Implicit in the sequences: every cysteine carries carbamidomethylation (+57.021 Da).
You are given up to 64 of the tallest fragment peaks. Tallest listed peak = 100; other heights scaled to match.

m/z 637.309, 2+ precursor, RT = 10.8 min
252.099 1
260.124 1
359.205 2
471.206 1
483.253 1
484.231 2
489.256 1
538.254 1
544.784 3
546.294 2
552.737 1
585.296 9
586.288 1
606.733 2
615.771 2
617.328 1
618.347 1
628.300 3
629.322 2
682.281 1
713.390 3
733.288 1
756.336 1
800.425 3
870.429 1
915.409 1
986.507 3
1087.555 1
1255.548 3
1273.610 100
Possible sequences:
1. GETWSKPEPSR - 0.99
Modifications: none
Calculated monoisotopic mass: 1272.6099 Da
Cleavages seen: 6 of 10
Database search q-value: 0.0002
From protein: exo-alpha-sialidase (Amuc_1547, B2ULI1)
Position in protein: 249-259
Order not fixed by the main ion series: G1-E2, P7-E8, P9-R11
Peak labels: {"359.205": "y3", "585.296": "y5", "713.390": "y6", "800.425": "y7", "986.507": "y8", "1087.555": "y9", "915.409": "b8", "260.124": "a3", "628.300": "p-H2O++", "1273.610": "p"}

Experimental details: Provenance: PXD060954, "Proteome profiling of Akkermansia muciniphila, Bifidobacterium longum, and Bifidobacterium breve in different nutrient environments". The sample was obtained from Akkermansia muciniphila ATCC BAA-835. Cell pellets lysed in 8 M urea, reduced, FASP alkylation and trypsin digestion, C18 ZipTip desalting; nanoElute C18 (25 cm Aurora) separation on a timsTOF Pro in positive DDA-PASEF mode; spectral counting (NSAF) quantification. The peptides result from digestion with trypsin. Run on timsTOF Pro.